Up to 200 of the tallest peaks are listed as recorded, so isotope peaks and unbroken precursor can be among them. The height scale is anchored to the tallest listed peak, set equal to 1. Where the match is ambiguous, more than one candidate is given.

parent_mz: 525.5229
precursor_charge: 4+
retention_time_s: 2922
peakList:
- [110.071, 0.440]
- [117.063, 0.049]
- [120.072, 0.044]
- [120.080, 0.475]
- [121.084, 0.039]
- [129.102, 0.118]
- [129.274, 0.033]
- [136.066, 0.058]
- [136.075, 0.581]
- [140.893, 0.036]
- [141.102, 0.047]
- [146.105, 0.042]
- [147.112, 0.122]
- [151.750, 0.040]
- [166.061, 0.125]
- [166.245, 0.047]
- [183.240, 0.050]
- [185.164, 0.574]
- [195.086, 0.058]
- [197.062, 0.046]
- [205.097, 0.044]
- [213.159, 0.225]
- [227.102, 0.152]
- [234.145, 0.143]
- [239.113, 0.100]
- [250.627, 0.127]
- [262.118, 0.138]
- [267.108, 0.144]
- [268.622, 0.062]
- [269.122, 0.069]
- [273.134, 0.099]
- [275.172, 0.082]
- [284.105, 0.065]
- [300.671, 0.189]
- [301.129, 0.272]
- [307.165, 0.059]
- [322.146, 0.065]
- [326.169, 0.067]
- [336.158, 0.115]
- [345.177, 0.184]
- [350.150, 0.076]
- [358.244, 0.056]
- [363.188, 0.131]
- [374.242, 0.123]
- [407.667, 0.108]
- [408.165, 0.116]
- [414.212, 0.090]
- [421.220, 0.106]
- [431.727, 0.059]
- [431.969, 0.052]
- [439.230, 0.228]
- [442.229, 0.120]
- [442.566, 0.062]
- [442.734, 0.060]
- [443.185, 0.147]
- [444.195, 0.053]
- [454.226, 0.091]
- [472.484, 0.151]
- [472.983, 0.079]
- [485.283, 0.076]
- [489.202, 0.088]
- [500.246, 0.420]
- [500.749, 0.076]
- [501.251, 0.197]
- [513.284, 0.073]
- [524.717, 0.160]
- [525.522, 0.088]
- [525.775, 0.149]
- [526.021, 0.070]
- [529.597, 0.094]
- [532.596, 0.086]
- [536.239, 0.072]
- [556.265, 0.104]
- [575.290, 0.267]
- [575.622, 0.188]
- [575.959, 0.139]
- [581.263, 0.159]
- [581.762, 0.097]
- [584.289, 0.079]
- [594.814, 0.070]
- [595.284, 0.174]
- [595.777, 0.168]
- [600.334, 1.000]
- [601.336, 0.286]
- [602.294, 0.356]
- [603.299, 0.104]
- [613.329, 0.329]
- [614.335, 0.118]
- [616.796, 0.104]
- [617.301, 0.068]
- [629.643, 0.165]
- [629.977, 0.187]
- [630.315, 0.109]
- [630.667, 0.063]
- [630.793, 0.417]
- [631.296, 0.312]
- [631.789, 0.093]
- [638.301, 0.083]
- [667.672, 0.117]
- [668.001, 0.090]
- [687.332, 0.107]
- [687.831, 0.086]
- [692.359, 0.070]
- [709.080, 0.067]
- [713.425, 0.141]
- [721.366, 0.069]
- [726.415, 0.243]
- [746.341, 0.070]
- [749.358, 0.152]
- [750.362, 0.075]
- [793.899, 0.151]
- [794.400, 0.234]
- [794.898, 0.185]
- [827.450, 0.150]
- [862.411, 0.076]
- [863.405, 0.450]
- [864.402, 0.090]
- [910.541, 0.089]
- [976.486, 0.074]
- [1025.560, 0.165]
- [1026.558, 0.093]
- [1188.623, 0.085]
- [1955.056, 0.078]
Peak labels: 147.11 = y1; 234.15 = y2; 363.19 = y3; 500.25 = y4; 250.63 = y4^2; 613.33 = y5; 307.17 = y5^2; 726.42 = y6; 910.54 = y8; 1025.56 = y9; 1188.62 = y10; 594.81 = y10^2; 793.90 = y14^2; 529.60 = y14^3; 575.29 = y15^3; 629.64 = y16^3; 472.48 = y16^4; 213.16 = b2; 513.28 = b4; 630.79 = b11^2; 687.33 = b12^2; 129.10 = y1-18; 345.18 = y3-18; 185.16 = a2; 485.28 = a4; 525.52 = precursor^4; 195.09 = internal HG; 205.10 = internal GF; 262.12 = internal GFG; 267.11 = internal HE; 273.13 = internal YH-28; 301.13 = internal YH; 414.21 = internal LYH; 110.07 = imm H; 120.08 = imm F; 136.08 = imm Y; 121.08 = imm F isotope; 501.25 = y4 isotope; 525.78 = precursor^4 isotope; 526.02 = precursor^4 2nd isotope; 575.62 = y15^3 isotope; 575.96 = y15^3 2nd isotope; 614.34 = y5 isotope; 629.98 = y16^3 isotope; 630.32 = y16^3 2nd isotope; 631.30 = b11^2 isotope; 687.83 = b12^2 isotope; 794.40 = y14^2 isotope; 794.90 = y14^2 2nd isotope; 1026.56 = y9 isotope
Putative peptide: VLYHGFGHYDALLLHESK
Conf.: almost certain
Formula: C99H143N25O26
Explained intensity: 52%
Backbone bonds with an ion: 13 of 17
Residues whose order the peaks leave open: V1-L2, G5-H8
Likely co-fragmented peptide: HTTVYFNLPEVQK [z=3] - 239.11 = b2; 275.17 = y2; 374.24 = y3; 439.23 = b4; 600.33 = y5; 602.29 = b5; 749.36 = b6; 863.41 = b7; 976.49 = b8

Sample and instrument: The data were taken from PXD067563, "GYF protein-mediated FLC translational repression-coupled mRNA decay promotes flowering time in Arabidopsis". The sample was obtained from Arabidopsis thaliana. Sample details: material: seedlings; time: 1 week old; genotype: gyf-1 complemented with pGYF1-GYF1-GFP; treatment: GFP-Trap pull-down; extract: GFP-Trap immunoprecipitate, on-bead digest. Digest: trypsin. Acquired on Orbitrap Eclipse with HCD.